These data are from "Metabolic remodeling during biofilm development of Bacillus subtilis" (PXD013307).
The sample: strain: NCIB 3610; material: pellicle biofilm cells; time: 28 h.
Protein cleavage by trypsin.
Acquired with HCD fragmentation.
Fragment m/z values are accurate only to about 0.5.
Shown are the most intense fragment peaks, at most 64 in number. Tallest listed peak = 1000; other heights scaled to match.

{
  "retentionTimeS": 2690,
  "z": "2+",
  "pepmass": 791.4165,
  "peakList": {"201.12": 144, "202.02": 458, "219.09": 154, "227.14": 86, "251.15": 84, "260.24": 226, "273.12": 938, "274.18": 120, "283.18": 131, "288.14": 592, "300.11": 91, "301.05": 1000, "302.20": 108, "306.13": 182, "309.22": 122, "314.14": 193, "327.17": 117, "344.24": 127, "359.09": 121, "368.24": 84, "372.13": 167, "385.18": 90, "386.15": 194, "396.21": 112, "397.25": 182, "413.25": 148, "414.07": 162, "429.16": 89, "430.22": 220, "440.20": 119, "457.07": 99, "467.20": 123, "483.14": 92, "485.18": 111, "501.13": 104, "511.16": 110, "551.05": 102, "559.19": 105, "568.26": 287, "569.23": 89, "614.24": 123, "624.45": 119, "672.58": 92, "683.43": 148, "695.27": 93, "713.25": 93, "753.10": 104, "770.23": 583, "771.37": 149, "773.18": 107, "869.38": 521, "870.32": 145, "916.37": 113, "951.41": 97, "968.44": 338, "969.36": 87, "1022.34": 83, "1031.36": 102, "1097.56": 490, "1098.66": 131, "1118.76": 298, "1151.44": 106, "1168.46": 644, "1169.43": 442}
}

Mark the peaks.
260.24 [y2], 397.25 [y3], 511.16 [y4], 568.26 [y5], 683.43 [y6], 770.23 [y7], 869.38 [y8], 968.44 [y9], 1097.56 [y10], 1168.46 [y11], 202.02 [b3], 301.05 [b4], 414.07 [b5], 485.18 [b6], 614.24 [b7], 713.25 [b8], 951.41 [y9-NH3], 283.18 [b4-H2O], 396.21 [b5-H2O], 467.20 [b6-H2O], 695.27 [b8-H2O], 273.12 [a4], 386.15 [a5], 569.23 [y5 isotope], 771.37 [y7 isotope], 870.32 [y8 isotope], 969.36 [y9 isotope], 1098.66 [y10 isotope], 1169.43 [y11 isotope]

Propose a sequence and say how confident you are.
SGGVIAEVVSDGNHLK
Match probability: 99%